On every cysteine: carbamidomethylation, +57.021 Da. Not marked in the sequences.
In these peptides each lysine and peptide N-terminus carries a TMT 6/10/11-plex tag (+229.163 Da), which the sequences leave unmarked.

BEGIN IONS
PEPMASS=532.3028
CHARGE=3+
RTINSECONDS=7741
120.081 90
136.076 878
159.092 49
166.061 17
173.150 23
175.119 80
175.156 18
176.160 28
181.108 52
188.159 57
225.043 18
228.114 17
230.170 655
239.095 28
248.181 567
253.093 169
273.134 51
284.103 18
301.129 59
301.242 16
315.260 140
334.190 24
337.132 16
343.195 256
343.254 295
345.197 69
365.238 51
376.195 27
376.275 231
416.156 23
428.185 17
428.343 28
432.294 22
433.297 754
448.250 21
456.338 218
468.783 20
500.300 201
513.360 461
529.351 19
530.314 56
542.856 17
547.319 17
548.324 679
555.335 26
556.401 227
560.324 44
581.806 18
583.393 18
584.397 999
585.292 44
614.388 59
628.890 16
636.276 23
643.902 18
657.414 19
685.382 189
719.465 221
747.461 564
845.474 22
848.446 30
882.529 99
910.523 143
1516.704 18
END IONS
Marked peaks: 376.275 y1 +K, 433.297 y2 +G, 548.324 y3 +D, 685.382 y4 +H, 343.195 y4++, 848.446 y5 +Y, 343.254 b1 +L, 456.338 b2 +L, 513.360 b3 +G, 584.397 b4 +A, 747.461 b5 +Y, 910.523 b6 +Y, 581.806 b8++ +HD, 530.314 y3-H2O, 334.190 y4-H2O++, 315.260 a1, 428.343 a2, 556.401 a4, 719.465 a5, 882.529 a6, 253.093 int. HD, 273.134 int. YH-CO, 301.129 int. YH, 416.156 int. YHD, 136.076 imm(Y), 230.170 tag ion
Top candidate: LLGAYYHDGK
ID confidence: 0.99
Modified residues: only the fixed ones
Matched intensity: 80%
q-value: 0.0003
From protein: Serine/threonine-protein kinase 10 (STK10, O94804)
Protein positions: 96-105
Organism: Homo sapiens
Precursor neutral mass: 1593.887 Da

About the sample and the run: The sample material stems from Homo sapiens. Sample details: material: lung tissue; clinical group: never-smoker lung adenocarcinoma without EGFR or ALK alteration; extract: tryptic peptides, high-pH reversed-phase fraction, global proteome; fraction: 19. The proteins underwent trypsin digestion. Acquired on Q Exactive with HCD.